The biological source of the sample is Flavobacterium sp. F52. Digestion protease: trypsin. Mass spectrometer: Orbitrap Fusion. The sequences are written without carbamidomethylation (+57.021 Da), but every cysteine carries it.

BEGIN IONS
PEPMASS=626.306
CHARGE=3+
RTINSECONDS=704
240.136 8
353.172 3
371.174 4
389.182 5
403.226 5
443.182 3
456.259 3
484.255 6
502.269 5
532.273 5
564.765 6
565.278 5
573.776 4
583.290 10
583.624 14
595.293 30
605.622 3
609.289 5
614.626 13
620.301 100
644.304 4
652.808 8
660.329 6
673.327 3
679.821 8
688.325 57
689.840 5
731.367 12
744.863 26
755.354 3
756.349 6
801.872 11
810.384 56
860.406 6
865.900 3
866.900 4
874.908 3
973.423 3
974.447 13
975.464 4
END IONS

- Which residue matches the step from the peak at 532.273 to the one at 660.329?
  Taking the difference yields 128.056, in agreement with glutamine (Q), residue mass 128.059.

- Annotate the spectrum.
  - y4, 403.226
- y5 +E, 532.273
- y6 +Q, 660.329
- y7 +A, 731.367
- y8 +E, 860.406
- y9 +N, 974.447
- y11^2 +SK, 595.293
- y12^2 +D, 652.808
- y14^2 +IA, 744.863
- y15^2 +M, 810.384
- y16^3 +K, 583.290
- b3 +EKM, 389.182
- b4 +I, 502.269
- b6 +AD, 688.325
- b10^2, 573.776
- b11^2 +A, 609.289
- b12^2 +Q, 673.327
- b15^2 +EAG, 801.872
- b16^2 +Q, 865.900
- y12-NH3^2, 644.304
- y13-NH3^2, 679.821
- b2-H2O, 240.136
- b3-H2O, 371.174
- b4-H2O, 484.255
- b10-H2O^2, 564.765
- parent-H2O^3, 620.301
- y16^3 M+1, 583.624

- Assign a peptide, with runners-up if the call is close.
  EKMIADSKNEAQEAGQK
ID confidence: 0.99